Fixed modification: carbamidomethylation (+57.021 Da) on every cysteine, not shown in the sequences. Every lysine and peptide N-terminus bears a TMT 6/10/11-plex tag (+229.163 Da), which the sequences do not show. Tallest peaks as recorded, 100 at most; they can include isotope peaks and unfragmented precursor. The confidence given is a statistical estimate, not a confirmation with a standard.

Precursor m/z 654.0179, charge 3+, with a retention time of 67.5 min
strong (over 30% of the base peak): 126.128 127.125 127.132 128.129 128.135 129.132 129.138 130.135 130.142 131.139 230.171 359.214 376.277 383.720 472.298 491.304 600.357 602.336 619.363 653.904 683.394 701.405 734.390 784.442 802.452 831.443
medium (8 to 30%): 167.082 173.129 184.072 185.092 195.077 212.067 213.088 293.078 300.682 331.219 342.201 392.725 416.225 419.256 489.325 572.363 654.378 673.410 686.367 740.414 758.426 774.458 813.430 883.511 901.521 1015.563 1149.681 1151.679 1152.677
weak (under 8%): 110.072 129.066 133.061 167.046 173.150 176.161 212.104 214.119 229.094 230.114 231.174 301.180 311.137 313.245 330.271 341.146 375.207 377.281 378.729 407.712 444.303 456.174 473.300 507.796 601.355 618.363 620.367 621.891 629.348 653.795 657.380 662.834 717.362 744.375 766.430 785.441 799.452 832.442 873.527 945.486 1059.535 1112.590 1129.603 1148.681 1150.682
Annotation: 126.13 (reporter), 127.13 (reporter), 127.13 (reporter), 128.13 (reporter), 128.14 (reporter), 129.13 (reporter), 129.14 (reporter), 130.14 (reporter), 130.14 (reporter), 131.14 (reporter), 185.09 (int(PD-CO)), 212.10 (int(NP)), 213.09 (int(PD)), 214.12 (int(VN)), 229.09 (int(NN)), 230.11 (int(QT)), 230.17 (cleaved tag), 231.17 (cleaved tag M+1), 301.18 (y3-H2O++), 331.22 (a1), 341.15 (int(PDQ)), 359.21 (b1), 376.28 (y1), 377.28 (y1 M+1), 407.71 (y5-NH3++), 416.23 (y5++), 444.30 (a2), 456.17 (int(PDQD)), 472.30 (b2), 473.30 (b2 M+1), 491.30 (y2), 572.36 (a3), 600.36 (b3), 601.36 (y3-H2O), 602.34 (y3-NH3), 619.36 (y3), 620.37 (y3 M+1), 673.41 (a4), 683.39 (b4-H2O), 701.41 (b4), 717.36 (y4-NH3), 734.39 (y4), 774.46 (a5), 784.44 (b5-H2O), 785.44 (b5-H2O M+1), 802.45 (b5), 813.43 (y5-H2O), 831.44 (y5), 832.44 (y5 M+1), 873.53 (a6), 883.51 (b6-H2O), 901.52 (b6), 945.49 (y6), 1015.56 (b7), 1059.54 (y7), 1112.59 (b8-NH3), 1129.60 (b8)
Best hit: ELQTTVNNPDQDK [99%]
Molecular formula: C77[13C]8H140N20[15N]2O30
Calculated monoisotopic mass: 1959.0315 Da
Share of listed intensity explained: 80%
Bond coverage: 12 of 12
Protein: Coatomer subunit beta (SEC26, P41810)
Residues: 364-376
Taxon: Saccharomyces cerevisiae
Precursor neutral mass: 1959.032 Da
Order not shown by the fragments: none

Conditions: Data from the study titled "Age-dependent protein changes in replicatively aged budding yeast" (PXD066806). organism=Saccharomyces cerevisiae. Sample conditions: strain: BY4743 (diploid); material: isolated nuclei. The protein sample was treated with trypsin for digestion. Instrument used: Q Exactive.